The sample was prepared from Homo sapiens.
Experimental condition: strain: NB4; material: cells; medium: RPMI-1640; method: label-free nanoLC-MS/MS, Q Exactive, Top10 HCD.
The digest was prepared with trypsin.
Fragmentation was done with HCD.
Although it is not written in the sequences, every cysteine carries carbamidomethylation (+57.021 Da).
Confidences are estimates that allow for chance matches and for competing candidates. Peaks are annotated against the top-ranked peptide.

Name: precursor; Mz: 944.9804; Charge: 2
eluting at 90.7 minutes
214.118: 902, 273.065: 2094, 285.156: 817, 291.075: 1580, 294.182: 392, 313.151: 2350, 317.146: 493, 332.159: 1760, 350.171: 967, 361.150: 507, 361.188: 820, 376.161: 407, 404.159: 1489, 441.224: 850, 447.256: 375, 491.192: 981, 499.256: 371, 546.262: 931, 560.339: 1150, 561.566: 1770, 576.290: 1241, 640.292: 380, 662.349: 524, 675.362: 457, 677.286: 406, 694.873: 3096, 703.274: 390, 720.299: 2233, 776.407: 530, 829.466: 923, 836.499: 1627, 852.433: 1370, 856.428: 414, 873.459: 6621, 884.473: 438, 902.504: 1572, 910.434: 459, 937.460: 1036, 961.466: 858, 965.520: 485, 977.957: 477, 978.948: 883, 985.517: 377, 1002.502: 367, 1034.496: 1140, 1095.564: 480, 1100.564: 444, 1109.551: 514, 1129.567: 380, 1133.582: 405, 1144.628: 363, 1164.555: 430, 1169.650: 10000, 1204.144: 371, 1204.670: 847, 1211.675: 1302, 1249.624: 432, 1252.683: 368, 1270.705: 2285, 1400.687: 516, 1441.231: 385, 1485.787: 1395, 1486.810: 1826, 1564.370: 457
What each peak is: 273.065 = b2-H2O, 285.156 = internal-GIN, 291.075 = b2, 317.146 = internal-SQT, 376.161 = a3, 404.159 = b3, 447.256 = y5, 491.192 = b4, 560.339 = y6, 675.362 = y7, 703.274 = b6-NH3, 720.299 = b6, 1169.650 = y12, 1252.683 = y13-H2O, 1270.705 = y13, 1485.787 = y15
Suggested sequence: [Carbamyl]-SCISQTPGINLDLGSGVK, 90%
PTMs: carbamylation on the N-terminus
Chemical formula: C78H133N23O29S
Share of listed intensity explained: 37%
Bond coverage: 8 of 17
Protein: X antigen family member 1 (XAGE1A, Q9HD64)
Position in protein: 42-59
Observed mass: 1887.946 Da